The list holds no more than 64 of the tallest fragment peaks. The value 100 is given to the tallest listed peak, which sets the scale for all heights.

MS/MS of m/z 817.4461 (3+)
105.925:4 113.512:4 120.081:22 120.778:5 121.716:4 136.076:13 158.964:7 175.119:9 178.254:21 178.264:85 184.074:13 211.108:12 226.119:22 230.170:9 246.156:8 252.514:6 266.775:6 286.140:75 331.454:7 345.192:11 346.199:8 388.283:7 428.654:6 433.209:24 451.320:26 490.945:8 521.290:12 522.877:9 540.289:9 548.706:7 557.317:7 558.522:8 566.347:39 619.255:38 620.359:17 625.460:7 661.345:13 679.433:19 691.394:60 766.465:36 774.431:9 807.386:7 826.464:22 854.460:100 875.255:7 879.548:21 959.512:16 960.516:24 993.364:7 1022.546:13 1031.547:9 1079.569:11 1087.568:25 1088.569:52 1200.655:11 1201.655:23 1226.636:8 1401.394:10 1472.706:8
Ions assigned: 451.320 is y1 +K[+304.2071]; 566.347 is y2 +D; 679.433 is y3 +I; 766.465 is y4 +S; 879.548 is y5 +I; 521.290 is b2 +[+304.2071]-TD; 620.359 is b3 +V; 691.394 is b4 +A; 854.460 is b5 +Y; 1022.546 is b7 +PA; 1079.569 is b8 +G; 1226.636 is b9 +F; 1472.706 is b11 +MD; 826.464 is a5; 226.119 is int(PAG); 286.140 is int(DVA); 619.255 is int(PAGFMD); 120.081 is immonium F; 136.076 is immonium Y
Candidate peptides:
#1 [+304.2071]-TDVAYPAGFMDVISIDK[+304.2071] [99%]
Modifications: a TMTpro tag on the N-terminus and a TMTpro tag on K17
Monoisotopic mass: 2449.3060 Da
Backbone bonds with an ion: 13 of 16
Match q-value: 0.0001
Protein's organism: Mus musculus
Residues whose order the peaks leave open: T1-D2, P6-A7, M10-D11

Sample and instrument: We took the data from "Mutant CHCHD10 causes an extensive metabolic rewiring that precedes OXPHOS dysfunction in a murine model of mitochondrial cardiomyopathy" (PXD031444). The sample comes from Mus musculus. The sample: material: heart. Proteins were subjected to digestion with trypsin. The mass spectrometer used was Orbitrap Fusion Lumos, with HCD as the fragmentation method.